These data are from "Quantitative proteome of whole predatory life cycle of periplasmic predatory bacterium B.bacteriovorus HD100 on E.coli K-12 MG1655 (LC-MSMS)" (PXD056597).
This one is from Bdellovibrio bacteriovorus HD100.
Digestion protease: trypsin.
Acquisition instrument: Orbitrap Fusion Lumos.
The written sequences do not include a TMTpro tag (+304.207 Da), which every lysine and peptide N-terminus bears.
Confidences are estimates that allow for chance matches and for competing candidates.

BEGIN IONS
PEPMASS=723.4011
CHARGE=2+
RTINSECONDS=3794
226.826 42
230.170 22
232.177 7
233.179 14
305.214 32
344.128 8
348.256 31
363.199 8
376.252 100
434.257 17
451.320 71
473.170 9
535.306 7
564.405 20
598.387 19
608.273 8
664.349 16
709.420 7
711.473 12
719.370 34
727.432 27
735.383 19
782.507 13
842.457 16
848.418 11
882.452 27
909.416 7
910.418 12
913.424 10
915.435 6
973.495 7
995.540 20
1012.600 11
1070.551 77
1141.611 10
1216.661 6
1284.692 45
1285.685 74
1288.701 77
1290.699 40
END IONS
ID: APMDEFK (prob. 0.99)
Modifications: only the fixed ones; Theoretical neutral mass: 1444.7881 Da; Intensity explained: 45%; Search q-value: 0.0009; Neutral mass: 1444.788 Da
Assigned peaks: cleaved tag (305.214), internal-PMD (344.128), a1 (348.256), b1 (376.252), y1 (451.320), internal-PMDE (473.170), y2 (598.387), y3-H2O (709.420), b4 (719.370), y3 (727.432), y4 (842.457), b5 (848.418), y5 (973.495), y6 (1070.551)